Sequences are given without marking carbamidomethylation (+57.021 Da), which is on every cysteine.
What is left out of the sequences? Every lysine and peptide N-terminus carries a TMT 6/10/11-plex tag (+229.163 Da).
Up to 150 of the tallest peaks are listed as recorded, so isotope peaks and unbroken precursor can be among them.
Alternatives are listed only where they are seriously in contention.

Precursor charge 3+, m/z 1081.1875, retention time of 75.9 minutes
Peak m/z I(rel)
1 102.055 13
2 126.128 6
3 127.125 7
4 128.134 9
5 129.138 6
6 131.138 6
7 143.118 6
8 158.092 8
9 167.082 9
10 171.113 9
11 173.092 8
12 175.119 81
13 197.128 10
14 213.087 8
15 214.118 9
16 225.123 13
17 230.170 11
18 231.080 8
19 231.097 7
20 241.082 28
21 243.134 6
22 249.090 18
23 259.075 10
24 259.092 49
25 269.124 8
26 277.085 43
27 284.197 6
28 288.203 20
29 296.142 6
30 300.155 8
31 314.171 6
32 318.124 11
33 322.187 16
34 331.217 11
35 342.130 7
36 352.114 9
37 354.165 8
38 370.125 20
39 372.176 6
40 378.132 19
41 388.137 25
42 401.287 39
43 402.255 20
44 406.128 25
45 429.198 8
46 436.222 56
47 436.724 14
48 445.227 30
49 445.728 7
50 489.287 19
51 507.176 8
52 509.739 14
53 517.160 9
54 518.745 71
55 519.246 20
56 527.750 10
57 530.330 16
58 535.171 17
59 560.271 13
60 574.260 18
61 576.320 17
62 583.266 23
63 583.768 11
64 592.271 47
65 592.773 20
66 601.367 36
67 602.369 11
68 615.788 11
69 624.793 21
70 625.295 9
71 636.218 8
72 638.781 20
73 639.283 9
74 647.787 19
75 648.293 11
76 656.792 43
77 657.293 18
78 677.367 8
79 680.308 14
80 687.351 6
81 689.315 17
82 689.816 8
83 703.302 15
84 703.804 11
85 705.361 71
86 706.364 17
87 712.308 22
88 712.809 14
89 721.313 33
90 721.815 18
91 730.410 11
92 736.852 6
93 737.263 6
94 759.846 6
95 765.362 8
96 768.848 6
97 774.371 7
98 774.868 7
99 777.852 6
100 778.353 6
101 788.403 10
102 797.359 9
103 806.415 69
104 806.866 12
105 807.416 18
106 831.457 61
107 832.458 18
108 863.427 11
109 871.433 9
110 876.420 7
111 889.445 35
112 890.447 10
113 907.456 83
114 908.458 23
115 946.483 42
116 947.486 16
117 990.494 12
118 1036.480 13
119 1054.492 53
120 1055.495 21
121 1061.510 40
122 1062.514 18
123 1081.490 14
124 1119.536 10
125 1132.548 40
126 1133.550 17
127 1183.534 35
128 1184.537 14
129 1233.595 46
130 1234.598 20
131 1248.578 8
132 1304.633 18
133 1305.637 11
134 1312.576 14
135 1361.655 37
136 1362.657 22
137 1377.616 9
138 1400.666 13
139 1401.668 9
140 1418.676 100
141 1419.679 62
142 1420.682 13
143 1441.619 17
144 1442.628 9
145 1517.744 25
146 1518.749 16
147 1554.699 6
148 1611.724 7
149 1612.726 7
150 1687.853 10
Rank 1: TASSETTM[Oxidation]EEELGLVGGATADDTEAELIR
Posterior probability: 99%
Close rivals: n/a
PTMs: oxidation on M8; Theoretical neutral mass: 3240.5394 Da; Mass error: +0.4 ppm; Taxon: Mus musculus; Residues the ladder does not order: none
Identified fragments: 102.055 [E immonium], 126.128 [tag reporter], 127.125 [tag reporter], 128.134 [tag reporter], 129.138 [tag reporter], 131.138 [tag reporter], 143.118 [internal-LG-CO], 158.092 [y1-NH3], 171.113 [internal-LG], 173.092 [internal-AT], 175.119 [y1], 213.087 [internal-ET-H2O], 214.118 [internal-VGG], 225.123 [internal-EL-H2O], 230.170 [cleaved tag], 231.080 [internal-TM[Oxidation]-H2O], 231.097 [internal-ET], 241.082 [internal-EE-H2O], 243.134 [internal-EL], 249.090 [internal-TM[Oxidation]], 259.075 [internal-M[Oxidation]E-H2O], 259.092 [internal-EE], 277.085 [internal-M[Oxidation]E], 284.197 [internal-LGL], 288.203 [y2], 300.155 [internal-ELG], 314.171 [internal-AEL], 331.217 [b1], 354.165 [internal-EEL-H2O], 370.125 [internal-EEE-H2O], 372.176 [internal-EEL], 378.132 [internal-TM[Oxidation]E], 388.137 [internal-EEE], 401.287 [y3], 402.255 [b2], 406.128 [internal-M[Oxidation]EE], 429.198 [internal-EELG], 489.287 [b3], 507.176 [internal-TM[Oxidation]EE], 530.330 [y4], 535.171 [internal-M[Oxidation]EEE], 576.320 [b4], 601.367 [y5], 602.369 [y5 iso1], 677.367 [a5], 687.351 [b5-H2O], 705.361 [b5], 706.364 [b5 iso1], 730.410 [y6], 788.403 [b6-H2O], 806.415 [b6], 807.416 [b6 iso1], 831.457 [y7], 832.458 [y7 iso1], 889.445 [b7-H2O], 890.447 [b7-H2O iso1], 907.456 [b7], 908.458 [b7 iso1], 946.483 [y8], 947.486 [y8 iso1], 990.494 [b8-CH4SO], 1036.480 [b8-H2O], 1054.492 [b8], 1055.495 [b8 iso1], 1061.510 [y9], 1062.514 [y9 iso1], 1119.536 [b9-CH4SO], 1132.548 [y10], 1133.550 [y10 iso1], 1183.534 [b9], 1184.537 [b9 iso1], 1233.595 [y11], 1234.598 [y11 iso1], 1248.578 [b10-CH4SO], 1304.633 [y12], 1305.637 [y12 iso1], 1312.576 [b10], 1361.655 [y13], 1362.657 [y13 iso1], 1377.616 [b11-CH4SO], 1400.666 [y14-H2O], 1401.668 [y14-H2O iso1], 1418.676 [y14], 1419.679 [y14 iso1], 1420.682 [y14 iso2], 1441.619 [b11], 1442.628 [b11 iso1], 1517.744 [y15], 1518.749 [y15 iso1], 1554.699 [b12], 1611.724 [b13], 1612.726 [b13 iso1], 1687.853 [y17]

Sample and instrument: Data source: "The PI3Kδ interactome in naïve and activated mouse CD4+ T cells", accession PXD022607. Organism of origin: Mus musculus. Recorded for this sample: material: CD4+ T cell blasts; extract: streptavidin affinity purification; mixed: p110δ-AviTag vs control pull-down, unstimulated vs TCR-stimulated. Proteolysis was carried out with trypsin. Measured on Q Exactive Plus (HCD).